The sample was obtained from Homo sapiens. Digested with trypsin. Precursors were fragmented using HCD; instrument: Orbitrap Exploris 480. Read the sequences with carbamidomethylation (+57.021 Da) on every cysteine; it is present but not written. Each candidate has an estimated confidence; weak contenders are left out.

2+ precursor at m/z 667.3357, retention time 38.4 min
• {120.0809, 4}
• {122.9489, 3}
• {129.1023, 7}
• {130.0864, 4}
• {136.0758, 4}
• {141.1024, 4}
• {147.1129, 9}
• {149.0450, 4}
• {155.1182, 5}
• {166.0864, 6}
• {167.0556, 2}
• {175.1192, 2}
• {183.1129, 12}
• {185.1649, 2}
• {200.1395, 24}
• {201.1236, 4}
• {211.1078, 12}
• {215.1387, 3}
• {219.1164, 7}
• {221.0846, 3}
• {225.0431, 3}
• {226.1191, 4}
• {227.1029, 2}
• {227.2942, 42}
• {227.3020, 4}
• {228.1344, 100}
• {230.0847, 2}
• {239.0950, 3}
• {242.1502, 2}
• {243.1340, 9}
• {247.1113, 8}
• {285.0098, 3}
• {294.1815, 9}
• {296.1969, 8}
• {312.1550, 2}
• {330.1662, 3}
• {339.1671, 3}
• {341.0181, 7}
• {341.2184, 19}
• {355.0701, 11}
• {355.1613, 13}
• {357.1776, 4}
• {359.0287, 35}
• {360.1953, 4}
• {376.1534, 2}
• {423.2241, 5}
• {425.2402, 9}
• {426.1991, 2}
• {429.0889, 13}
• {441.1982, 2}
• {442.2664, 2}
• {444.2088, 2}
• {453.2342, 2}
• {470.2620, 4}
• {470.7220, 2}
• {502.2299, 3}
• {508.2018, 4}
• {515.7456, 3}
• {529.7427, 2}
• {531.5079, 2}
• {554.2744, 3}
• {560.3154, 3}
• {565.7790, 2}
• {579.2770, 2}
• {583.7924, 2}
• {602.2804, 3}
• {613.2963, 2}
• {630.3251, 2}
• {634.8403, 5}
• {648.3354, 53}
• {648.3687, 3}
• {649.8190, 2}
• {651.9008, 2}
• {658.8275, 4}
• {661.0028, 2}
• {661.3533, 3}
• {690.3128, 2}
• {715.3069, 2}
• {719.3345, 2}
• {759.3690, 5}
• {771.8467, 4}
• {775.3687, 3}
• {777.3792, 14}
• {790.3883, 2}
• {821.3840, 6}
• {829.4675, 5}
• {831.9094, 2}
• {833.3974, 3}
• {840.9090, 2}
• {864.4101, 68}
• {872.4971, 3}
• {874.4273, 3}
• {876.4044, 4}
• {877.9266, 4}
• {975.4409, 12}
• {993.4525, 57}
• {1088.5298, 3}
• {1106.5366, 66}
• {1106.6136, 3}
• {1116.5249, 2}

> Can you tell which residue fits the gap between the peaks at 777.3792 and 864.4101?
The residue mass of serine (S) is 87.0320, which matches the gap of 87.0309.

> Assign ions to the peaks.
147.1129 is y1 +K, 294.1815 is y2 +F, 423.2241 is y3 +E, 648.3354 is y5 +PQ, 777.3792 is y6 +E, 864.4101 is y7 +S, 993.4525 is y8 +E, 1106.5366 is y9 +L, 228.1344 is b2 +IN, 341.2184 is b3 +L, 470.2620 is b4 +E, 129.1023 is y1-H2O, 130.0864 is y1-NH3, 630.3251 is y5-H2O, 759.3690 is y6-H2O, 975.4409 is y8-H2O, 1088.5298 is y9-H2O, 602.2804 is y10-NH3²⁺, 211.1078 is b2-NH3, 453.2342 is b4-NH3, 200.1395 is a2, 442.2664 is a4, 658.8275 is precursor-NH3²⁺, 215.1387 is LE-CO internal, 226.1191 is PQ internal, 227.1029 is EP internal, 243.1340 is LE internal, 312.1550 is LES-H2O internal, 330.1662 is LES internal, 339.1671 is NLE-H2O internal, 355.1613 is EPQ internal, 357.1776 is NLE internal, 444.2088 is NLES internal, 502.2299 is PQEF internal, 120.0809 is F immonium

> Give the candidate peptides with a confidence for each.
INLESEPQEFK (0.99)

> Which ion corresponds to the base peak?
m/z 228.1344, ion b2, the first 2 residues (IN), charge 1+.